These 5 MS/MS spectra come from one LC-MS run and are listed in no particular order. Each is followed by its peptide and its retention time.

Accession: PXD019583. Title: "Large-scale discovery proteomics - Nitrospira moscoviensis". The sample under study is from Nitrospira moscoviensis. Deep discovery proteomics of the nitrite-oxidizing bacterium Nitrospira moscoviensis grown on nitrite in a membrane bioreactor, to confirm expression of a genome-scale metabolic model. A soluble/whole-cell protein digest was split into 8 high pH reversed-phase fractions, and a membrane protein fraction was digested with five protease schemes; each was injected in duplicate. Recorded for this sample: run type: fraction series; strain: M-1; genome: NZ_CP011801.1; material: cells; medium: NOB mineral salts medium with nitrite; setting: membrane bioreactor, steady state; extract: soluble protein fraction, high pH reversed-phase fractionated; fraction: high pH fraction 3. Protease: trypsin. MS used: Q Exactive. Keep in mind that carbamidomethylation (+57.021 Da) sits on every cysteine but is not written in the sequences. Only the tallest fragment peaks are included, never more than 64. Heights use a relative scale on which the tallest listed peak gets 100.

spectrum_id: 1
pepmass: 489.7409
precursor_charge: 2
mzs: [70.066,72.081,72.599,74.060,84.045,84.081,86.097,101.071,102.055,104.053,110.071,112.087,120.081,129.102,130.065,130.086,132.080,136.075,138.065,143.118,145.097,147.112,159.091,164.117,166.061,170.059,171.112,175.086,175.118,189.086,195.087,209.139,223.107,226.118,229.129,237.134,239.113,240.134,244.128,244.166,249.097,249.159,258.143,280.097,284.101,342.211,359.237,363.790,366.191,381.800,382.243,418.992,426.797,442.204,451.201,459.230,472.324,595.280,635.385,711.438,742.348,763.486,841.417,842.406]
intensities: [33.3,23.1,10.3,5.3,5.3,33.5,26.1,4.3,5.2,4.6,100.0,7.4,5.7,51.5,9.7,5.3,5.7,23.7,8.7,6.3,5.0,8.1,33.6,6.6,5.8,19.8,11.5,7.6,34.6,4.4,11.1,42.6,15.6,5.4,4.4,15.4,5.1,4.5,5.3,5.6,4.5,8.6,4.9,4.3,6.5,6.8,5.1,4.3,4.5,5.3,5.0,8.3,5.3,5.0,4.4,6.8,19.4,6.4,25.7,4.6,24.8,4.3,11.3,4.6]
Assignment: HVFQYER
Certainty: confident
Peak assignments: {"72.081": "immonium V", "84.045": "immonium E-H2O", "101.071": "immonium Q", "102.055": "immonium E", "110.071": "immonium H", "112.087": "immonium R-NH3", "120.081": "immonium F", "136.075": "immonium Y", "175.118": "y1", "209.139": "a2", "237.134": "b2", "366.191": "b3-H2O", "595.280": "y4", "742.348": "y5", "841.417": "y6"}
Elution time: 18.1 minutes

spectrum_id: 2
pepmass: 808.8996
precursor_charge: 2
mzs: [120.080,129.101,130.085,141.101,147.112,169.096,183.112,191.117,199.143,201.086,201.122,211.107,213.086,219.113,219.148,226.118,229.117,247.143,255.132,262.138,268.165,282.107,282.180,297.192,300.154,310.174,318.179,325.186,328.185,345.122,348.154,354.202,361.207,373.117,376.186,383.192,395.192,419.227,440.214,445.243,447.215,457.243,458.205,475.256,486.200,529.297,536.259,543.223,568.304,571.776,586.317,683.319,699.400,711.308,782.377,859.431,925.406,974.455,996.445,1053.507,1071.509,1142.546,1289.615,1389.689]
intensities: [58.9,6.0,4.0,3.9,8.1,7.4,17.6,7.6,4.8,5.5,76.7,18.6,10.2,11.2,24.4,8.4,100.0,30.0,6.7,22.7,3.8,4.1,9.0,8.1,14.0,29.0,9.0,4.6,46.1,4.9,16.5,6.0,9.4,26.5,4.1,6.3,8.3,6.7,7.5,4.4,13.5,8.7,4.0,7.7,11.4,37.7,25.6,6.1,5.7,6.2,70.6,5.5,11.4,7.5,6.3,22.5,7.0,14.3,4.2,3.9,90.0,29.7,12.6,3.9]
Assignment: EVVFAPDCIGPAVDK
Certainty: confident
Peak assignments: {"120.080": "immonium F", "129.101": "y1-H2O", "130.085": "y1-NH3", "141.101": "internal-AP-CO", "147.112": "y1", "169.096": "internal-AP", "191.117": "internal-FA-CO", "199.143": "internal-VV", "201.122": "a2", "211.107": "b2-H2O", "213.086": "internal-PD", "219.113": "internal-FA", "219.148": "internal-VF-CO", "226.118": "internal-GPA", "229.117": "b2", "247.143": "internal-VF", "262.138": "y2", "268.165": "internal-IGP", "310.174": "b3-H2O", "318.179": "internal-VFA", "325.186": "internal-GPAV", "328.185": "b3", "361.207": "y3", "373.117": "internal-PDC", "383.192": "internal-PAVD", "457.243": "b4-H2O", "475.256": "b4", "486.200": "internal-PDCI", "529.297": "y5", "536.259": "y10²⁺", "543.223": "internal-PDCIG", "568.304": "y6-H2O", "571.776": "y11²⁺", "586.317": "y6", "699.400": "y7", "859.431": "y8", "974.455": "y9", "1053.507": "y10-H2O", "1071.509": "y10", "1142.546": "y11", "1289.615": "y12"}
Elution time: 65.7 minutes

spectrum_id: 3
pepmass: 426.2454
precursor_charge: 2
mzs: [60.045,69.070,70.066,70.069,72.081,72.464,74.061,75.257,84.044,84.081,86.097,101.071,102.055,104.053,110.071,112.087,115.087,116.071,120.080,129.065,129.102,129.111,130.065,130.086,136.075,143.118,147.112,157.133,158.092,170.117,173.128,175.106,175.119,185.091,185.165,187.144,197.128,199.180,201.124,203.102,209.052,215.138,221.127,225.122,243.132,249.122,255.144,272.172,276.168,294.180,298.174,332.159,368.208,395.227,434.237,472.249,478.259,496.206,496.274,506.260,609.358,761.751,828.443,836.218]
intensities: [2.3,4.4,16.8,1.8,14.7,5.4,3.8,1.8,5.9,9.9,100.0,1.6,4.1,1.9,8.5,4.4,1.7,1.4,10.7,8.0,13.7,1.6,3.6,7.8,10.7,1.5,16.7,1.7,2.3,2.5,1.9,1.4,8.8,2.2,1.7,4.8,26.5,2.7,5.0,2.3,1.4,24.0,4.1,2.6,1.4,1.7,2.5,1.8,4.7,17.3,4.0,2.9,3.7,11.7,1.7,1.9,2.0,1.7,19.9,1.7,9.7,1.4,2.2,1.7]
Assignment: EIITTFK
Certainty: confident
Peak assignments: {"74.061": "immonium T", "84.044": "immonium E-H2O", "84.081": "immonium K-NH3", "86.097": "immonium L/I", "102.055": "a1", "120.080": "immonium F", "129.102": "y1-H2O", "130.086": "y1-NH3", "147.112": "y1", "175.106": "internal-TT-CO", "185.091": "internal-TT-H2O", "203.102": "internal-TT", "215.138": "a2", "221.127": "internal-TF-CO", "225.122": "b2-H2O", "243.132": "b2", "249.122": "internal-TF", "276.168": "y2-H2O", "294.180": "y2", "395.227": "y3", "478.259": "y4-H2O", "496.274": "y4", "609.358": "y5"}
Elution time: 35.5 minutes

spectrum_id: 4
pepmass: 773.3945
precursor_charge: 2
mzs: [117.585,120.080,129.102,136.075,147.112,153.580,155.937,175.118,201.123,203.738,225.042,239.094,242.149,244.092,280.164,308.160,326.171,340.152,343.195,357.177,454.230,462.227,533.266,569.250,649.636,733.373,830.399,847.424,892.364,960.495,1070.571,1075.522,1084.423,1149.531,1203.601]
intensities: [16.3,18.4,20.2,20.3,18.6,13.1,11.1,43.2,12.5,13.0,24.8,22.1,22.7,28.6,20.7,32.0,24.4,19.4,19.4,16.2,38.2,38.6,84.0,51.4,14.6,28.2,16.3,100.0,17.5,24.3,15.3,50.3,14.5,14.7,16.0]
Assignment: QTLQDLNTVAGTER
Certainty: confident
Peak assignments: {"175.118": "y1", "201.123": "internal-TV", "242.149": "internal-LQ", "244.092": "internal-QD", "326.171": "b3-NH3", "343.195": "b3", "357.177": "internal-LQD", "454.230": "b4-NH3", "462.227": "y4", "533.266": "y5", "569.250": "b5-NH3", "733.373": "y7", "830.399": "y8-NH3", "847.424": "y8", "960.495": "y9", "1075.522": "y10", "1203.601": "y11"}
Elution time: 70.2 minutes

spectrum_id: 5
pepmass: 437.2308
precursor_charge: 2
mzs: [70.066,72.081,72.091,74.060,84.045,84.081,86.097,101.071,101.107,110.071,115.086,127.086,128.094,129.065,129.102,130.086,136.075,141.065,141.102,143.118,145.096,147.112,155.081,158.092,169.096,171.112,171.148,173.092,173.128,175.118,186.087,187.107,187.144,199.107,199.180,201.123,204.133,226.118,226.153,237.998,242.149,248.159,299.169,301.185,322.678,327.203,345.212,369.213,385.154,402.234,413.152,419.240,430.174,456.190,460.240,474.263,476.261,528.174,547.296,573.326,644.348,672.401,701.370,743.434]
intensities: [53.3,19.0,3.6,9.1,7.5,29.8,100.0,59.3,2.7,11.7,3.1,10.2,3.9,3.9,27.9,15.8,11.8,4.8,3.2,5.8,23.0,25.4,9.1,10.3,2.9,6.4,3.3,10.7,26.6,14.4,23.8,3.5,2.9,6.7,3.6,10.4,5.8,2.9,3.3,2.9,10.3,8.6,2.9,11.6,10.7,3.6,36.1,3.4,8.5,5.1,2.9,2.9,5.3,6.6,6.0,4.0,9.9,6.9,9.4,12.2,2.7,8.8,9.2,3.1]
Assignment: TAGPAGPFR
Certainty: confident
Peak assignments: {"70.066": "immonium P", "74.060": "a1", "145.096": "a2", "155.081": "b2-H2O", "158.092": "y1-NH3", "173.092": "b2", "175.118": "y1", "226.118": "internal-AGP", "322.678": "y6²⁺", "419.240": "y3", "476.261": "y4", "547.296": "y5", "644.348": "y6", "701.370": "y7"}
Elution time: 22.4 minutes